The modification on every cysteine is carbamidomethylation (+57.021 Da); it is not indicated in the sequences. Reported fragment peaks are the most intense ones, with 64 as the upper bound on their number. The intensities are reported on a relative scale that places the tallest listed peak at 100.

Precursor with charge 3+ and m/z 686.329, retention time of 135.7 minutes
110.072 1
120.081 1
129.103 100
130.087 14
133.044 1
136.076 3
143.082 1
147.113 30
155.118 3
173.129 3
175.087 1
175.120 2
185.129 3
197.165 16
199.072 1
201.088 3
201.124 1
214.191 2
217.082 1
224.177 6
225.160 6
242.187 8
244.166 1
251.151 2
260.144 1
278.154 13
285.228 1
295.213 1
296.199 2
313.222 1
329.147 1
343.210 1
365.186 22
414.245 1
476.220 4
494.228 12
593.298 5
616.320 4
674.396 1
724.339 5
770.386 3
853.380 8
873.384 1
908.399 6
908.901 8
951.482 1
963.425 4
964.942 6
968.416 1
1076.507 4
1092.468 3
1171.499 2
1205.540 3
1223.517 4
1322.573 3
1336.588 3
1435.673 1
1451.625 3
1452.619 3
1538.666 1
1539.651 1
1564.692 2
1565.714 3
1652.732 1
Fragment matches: 129.103: y1-18 | 130.087: y1-17 | 136.076: imm(Y) | 147.113: y1 | 185.129: internal-LA | 199.072: internal-ES-18 | 201.088: internal-AE | 214.191: a2 | 217.082: internal-ES | 224.177: b2-18 | 225.160: b2-17 | 242.187: b2 | 260.144: y2-18 | 278.154: y2 | 285.228: a3 | 295.213: b3-18 | 296.199: b3-17 | 313.222: b3 | 329.147: internal-AEQ | 365.186: y3 | 476.220: y4-18 | 494.228: y4 | 593.298: y5 | 724.339: y6 | 853.380: y7 | 908.399: y15^2+ | 908.901: y15^2+ M+1 | 964.942: y16^2+ | 968.416: y8
ID: KLAEQAERYDEMVESMK
How sure: confident
Alternatives: none in contention
Modifications: none
Theoretical neutral mass: 2055.9605 Da
Matched intensity: 76%
Backbone bonds with an ion: 11 of 16
Protein's organism: Homo sapiens
Residues the ladder does not order: E4-Y9

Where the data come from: Species of origin: Homo sapiens. Experimental condition: strain: HEK293T; material: cells; method: Q Exactive, data-dependent MS/MS. Ions fragmented via HCD.